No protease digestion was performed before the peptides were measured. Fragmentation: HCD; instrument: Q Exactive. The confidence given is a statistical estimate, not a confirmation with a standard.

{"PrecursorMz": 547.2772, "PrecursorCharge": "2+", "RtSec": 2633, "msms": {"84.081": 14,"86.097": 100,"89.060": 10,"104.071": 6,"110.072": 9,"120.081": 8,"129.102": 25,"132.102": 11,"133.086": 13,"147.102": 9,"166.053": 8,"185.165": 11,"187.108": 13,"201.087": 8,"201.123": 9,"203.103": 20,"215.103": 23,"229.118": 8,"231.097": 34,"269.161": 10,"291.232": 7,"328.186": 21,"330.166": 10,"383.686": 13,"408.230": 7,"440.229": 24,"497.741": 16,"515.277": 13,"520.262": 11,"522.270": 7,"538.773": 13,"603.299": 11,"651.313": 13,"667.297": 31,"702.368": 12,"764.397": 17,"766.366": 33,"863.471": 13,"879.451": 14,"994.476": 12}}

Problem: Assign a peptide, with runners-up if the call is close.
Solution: VDIVM(ox)NHHL [0.99]

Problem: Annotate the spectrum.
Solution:
m/z 86.097: L/I immonium
m/z 110.072: H immonium
m/z 132.102: y1
m/z 187.108: a2
m/z 201.123: internal DI-CO
m/z 215.103: b2
m/z 229.118: internal DI
m/z 269.161: y2
m/z 328.186: b3
m/z 383.686: y6++
m/z 408.230: y7-CH4SO++
m/z 440.229: y7++
m/z 497.741: y8++
m/z 515.277: precursor-CH4SO++
m/z 520.262: y4
m/z 603.299: y5-CH4SO
m/z 667.297: y5
m/z 702.368: y6-CH4SO
m/z 766.366: y6
m/z 879.451: y7
m/z 994.476: y8

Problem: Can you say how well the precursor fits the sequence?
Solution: The mass error is +1.1 ppm, as the calculated m/z is 547.2766.

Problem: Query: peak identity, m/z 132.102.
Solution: m/z 132.102: y1, the last residue (L), charge 1+.

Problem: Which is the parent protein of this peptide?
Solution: Translationally-controlled tumor protein (TPT1, P13693), residues 70 to 78.